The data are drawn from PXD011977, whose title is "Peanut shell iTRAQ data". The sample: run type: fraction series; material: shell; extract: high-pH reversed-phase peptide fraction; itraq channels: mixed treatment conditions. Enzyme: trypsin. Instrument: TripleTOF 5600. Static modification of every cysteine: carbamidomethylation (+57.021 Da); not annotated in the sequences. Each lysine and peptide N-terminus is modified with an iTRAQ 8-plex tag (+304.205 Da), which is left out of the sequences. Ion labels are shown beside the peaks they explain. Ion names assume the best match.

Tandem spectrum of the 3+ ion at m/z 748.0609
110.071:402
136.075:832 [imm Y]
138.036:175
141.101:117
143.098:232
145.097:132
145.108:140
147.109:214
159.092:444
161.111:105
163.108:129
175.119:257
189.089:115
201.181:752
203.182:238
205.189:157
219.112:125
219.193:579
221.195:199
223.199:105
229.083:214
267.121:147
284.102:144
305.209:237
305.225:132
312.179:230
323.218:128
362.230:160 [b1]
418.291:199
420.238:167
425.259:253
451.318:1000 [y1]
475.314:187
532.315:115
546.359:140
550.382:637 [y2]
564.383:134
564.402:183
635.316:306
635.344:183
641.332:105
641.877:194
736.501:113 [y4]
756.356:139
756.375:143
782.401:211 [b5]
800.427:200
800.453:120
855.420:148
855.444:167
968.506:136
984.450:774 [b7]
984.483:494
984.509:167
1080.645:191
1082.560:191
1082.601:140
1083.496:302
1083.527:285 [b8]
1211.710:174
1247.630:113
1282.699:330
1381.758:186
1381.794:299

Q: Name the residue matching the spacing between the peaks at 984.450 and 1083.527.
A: The match is valine (V): gap 99.077, residue mass 99.068.

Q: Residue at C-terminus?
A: Lysine, i.e. K.

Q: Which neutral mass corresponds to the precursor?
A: 2241.161 Da [(m/z − 1.00728) × 3].

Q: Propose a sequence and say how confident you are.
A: GGSEFSDVYMESVVK
Certainty: 90%

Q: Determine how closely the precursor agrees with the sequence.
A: Error in ppm: +7.1 (calculated m/z 748.0556).